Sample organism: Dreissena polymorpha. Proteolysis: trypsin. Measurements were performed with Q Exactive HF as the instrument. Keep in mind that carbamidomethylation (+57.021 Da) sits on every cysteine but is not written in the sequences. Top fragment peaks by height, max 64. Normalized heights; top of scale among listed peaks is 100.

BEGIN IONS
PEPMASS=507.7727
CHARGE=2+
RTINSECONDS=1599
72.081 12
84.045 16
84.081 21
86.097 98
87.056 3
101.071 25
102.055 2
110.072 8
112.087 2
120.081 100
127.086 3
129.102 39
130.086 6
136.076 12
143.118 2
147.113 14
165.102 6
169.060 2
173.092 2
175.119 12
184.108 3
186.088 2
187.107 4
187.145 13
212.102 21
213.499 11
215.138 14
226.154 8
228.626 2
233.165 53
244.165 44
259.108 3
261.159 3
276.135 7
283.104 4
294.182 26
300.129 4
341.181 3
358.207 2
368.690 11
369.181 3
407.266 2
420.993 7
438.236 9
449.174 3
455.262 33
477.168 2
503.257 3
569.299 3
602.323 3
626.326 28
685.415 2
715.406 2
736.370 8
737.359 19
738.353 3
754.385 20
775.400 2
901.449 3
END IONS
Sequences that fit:
* LFQGNPNPK | high, 99%
Formula: C46H71N13O13
Matched intensity: 76%
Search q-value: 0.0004
Protein match: Ig-like domain-containing protein (DPMN_144864, A0A9D4F2V6)
Protein's organism: Dreissena polymorpha
Labelled peaks: [(84.045, "imm. Q-NH3"), (84.081, "imm. K-NH3"), (86.097, "imm. L/I"), (87.056, "imm. N"), (101.071, "imm. Q"), (120.081, "imm. F"), (129.102, "y1-H2O"), (130.086, "y1-NH3"), (147.113, "y1"), (184.108, "internal NP-CO"), (186.088, "internal QG"), (212.102, "internal NP"), (226.154, "y2-H2O"), (233.165, "a2"), (244.165, "y2"), (261.159, "b2"), (276.135, "internal FQ"), (300.129, "internal QGN"), (341.181, "y3-NH3"), (358.207, "y3"), (369.181, "y7-NH3^2"), (438.236, "y4-NH3"), (455.262, "y4"), (569.299, "y5"), (626.326, "y6"), (737.359, "y7-NH3"), (754.385, "y7"), (901.449, "y8")]